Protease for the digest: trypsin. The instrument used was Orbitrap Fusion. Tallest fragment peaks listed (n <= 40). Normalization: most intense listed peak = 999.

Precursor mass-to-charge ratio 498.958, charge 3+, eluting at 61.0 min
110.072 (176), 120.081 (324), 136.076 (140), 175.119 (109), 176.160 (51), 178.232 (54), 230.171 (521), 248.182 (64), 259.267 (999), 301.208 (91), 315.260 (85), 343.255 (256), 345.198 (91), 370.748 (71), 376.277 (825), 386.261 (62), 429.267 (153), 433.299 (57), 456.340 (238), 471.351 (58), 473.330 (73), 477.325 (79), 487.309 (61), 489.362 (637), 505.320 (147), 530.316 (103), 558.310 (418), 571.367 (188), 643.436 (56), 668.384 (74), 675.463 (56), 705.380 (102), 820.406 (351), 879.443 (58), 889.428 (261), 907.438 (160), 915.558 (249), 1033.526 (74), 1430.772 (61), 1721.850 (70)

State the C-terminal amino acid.
K, lysine.

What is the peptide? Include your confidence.
* (tmt)-AQEFDSVIK(tmt), probability 0.99

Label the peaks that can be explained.
imm F at 120.081, whole tag at 230.171, b1 at 301.208, y1 at 376.277, b2 at 429.267, y2-H2O at 471.351, y2 at 489.362, a3 at 530.316, b3 at 558.310, y4 at 675.463, b4 at 705.380, b5 at 820.406, a6 at 879.443, b6-H2O at 889.428, b6 at 907.438

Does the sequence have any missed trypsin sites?
There are none.